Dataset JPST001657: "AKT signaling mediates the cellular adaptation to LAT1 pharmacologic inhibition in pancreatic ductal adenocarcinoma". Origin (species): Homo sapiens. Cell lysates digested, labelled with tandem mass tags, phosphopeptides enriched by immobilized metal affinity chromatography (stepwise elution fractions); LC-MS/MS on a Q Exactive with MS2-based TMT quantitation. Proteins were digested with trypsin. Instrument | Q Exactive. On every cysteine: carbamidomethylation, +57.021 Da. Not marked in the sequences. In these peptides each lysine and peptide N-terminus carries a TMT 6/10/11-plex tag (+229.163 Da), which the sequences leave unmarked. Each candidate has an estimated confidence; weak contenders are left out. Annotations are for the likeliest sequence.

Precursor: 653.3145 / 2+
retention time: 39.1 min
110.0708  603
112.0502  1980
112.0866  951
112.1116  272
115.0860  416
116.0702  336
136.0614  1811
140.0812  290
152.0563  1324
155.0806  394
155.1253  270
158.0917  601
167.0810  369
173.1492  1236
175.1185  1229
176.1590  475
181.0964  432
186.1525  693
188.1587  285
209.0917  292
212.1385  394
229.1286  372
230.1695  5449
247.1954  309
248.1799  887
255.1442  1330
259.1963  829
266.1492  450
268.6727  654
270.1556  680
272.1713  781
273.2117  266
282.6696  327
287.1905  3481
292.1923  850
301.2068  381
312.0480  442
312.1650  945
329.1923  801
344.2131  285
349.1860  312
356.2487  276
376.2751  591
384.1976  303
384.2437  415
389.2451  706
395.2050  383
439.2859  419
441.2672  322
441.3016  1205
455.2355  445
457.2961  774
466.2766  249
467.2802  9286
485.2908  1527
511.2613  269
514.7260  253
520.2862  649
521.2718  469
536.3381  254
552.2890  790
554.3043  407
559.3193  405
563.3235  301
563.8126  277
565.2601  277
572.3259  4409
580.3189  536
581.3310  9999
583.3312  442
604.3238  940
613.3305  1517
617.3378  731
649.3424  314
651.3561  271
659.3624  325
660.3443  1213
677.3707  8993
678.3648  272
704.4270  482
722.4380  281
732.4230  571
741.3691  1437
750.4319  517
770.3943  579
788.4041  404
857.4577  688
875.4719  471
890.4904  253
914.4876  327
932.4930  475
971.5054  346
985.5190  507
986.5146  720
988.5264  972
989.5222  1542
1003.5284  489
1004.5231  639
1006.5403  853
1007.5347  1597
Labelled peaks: y1 +R 175.1185 | y2 +P 272.1713 | y3 +G 329.1923 | y7 741.3691 | b1 +G 287.1905 | b2 +P 384.2437 | b3 +T(+79.97) 565.2601 | y1-NH3 158.0917 | y2-NH3 255.1442 | y3-NH3 312.1650 | y6-CH4SO 580.3189 | y7-CH4SO 677.3707 | b3-H3PO4 467.2802 | b6-H3PO4 732.4230 | a1 259.1963 | a2 356.2487 | p-H3PO4^2 604.3238 | int(PPA) 266.1492 | Imm-R-NH3 112.0866 | intact tag 230.1695
Candidate peptides: {"GPT(+79.97)PPAM(+15.99)GPR": "high"}
Calculated monoisotopic mass: 1304.6151 Da; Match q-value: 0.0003; Neutral mass: 1304.614 Da; Stretches of unproven order: P4-M7